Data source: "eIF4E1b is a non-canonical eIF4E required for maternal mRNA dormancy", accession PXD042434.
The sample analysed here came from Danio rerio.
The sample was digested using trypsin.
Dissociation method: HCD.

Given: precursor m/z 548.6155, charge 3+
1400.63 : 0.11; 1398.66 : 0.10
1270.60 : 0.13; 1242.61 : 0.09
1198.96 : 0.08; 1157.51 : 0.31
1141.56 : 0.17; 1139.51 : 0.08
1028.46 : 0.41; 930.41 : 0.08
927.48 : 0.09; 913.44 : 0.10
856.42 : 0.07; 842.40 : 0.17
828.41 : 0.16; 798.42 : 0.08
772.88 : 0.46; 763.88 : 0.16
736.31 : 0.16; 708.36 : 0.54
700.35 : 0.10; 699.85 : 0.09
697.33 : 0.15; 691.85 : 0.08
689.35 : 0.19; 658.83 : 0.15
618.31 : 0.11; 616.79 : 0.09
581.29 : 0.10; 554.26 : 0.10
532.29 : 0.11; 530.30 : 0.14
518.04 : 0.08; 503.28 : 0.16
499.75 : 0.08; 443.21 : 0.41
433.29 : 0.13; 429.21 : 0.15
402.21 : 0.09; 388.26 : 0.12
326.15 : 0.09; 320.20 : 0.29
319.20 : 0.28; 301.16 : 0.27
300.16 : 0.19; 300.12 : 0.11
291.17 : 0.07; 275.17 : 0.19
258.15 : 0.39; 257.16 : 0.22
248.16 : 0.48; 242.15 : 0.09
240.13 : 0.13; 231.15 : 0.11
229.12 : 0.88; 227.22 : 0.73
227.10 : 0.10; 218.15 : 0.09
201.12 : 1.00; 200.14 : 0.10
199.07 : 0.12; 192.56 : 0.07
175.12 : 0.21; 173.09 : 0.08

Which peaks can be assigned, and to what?
201.12: a2
229.12: b2
708.36: y12++
772.88: y13++
258.15: y2-NH3
257.16: y2-H2O
300.16: int LAD
689.35: y6
275.17: y2
842.40: b7
1141.56: b10
503.28: y4
763.88: y13-H2O++
658.83: y11++
388.26: y3
618.31: y5
700.35: y12-NH3++ iso1
699.85: y12-NH3++

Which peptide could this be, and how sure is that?
VEVERDNLADDLQK [high, 99%]

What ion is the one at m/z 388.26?
Assignment for m/z 388.26: y3, i.e. the last 3 residues (LQK), charge 1+.